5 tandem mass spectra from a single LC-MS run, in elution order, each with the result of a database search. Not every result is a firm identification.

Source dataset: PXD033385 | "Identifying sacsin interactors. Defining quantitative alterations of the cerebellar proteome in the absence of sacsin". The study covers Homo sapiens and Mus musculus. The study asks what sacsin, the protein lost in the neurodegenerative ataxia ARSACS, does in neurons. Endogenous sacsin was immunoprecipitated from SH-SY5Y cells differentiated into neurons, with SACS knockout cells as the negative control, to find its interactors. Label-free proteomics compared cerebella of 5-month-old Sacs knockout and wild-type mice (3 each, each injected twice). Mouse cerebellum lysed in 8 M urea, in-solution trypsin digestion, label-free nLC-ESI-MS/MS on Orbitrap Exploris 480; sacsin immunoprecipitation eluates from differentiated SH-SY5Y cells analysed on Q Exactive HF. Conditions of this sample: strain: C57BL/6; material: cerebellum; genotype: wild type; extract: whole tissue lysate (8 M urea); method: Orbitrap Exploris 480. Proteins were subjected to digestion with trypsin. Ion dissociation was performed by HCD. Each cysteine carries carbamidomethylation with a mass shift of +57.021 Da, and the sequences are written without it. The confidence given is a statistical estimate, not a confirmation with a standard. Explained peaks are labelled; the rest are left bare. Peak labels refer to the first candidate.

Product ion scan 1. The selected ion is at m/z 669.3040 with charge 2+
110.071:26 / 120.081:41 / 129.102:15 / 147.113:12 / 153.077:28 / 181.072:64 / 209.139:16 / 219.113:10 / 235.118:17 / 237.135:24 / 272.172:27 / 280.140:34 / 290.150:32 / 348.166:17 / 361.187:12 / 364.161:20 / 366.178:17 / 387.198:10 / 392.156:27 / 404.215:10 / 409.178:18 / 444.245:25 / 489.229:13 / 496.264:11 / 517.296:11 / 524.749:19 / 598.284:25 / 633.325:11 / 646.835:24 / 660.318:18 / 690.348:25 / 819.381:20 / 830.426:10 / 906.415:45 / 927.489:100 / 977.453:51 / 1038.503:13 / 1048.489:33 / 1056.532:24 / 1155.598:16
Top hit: unassigned

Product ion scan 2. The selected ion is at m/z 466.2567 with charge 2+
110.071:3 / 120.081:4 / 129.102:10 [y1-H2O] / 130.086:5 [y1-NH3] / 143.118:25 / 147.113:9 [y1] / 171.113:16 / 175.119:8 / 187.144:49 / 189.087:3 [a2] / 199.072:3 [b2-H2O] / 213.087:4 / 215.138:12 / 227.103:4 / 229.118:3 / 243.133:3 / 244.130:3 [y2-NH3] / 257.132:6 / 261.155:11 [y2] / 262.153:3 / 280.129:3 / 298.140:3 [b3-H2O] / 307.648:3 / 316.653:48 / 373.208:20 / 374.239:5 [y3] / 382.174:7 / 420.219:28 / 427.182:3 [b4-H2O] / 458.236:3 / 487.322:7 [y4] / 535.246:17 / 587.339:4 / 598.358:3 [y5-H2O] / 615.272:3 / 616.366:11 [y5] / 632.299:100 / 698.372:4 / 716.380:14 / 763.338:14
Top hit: ESVEIINK [probable]

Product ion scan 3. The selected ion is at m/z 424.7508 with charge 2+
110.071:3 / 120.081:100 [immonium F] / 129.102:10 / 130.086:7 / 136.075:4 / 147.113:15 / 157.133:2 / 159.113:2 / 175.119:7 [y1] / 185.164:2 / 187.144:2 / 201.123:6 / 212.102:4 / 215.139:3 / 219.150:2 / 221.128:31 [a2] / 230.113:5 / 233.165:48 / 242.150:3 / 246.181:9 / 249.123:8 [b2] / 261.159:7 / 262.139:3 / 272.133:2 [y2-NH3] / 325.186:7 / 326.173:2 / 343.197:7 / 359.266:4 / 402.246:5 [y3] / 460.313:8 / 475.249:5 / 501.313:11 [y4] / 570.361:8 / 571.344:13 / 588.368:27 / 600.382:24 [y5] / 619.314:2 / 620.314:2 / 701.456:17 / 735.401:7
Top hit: TFVVLNR [uncertain]

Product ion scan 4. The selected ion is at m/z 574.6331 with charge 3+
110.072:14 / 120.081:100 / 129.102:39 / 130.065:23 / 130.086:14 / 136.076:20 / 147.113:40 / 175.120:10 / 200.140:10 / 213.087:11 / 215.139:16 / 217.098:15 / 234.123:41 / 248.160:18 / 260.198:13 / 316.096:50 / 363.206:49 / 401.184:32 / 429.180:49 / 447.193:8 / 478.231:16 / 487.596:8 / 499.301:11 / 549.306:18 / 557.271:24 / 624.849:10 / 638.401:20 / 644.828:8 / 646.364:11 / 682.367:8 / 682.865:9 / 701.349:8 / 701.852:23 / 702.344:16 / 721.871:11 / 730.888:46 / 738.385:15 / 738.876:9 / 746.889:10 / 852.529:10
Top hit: no confident match

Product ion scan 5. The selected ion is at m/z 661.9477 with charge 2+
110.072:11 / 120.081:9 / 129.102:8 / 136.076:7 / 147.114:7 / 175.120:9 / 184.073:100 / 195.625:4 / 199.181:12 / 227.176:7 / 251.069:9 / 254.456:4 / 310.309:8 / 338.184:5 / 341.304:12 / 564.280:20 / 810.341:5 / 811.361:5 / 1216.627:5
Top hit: not identified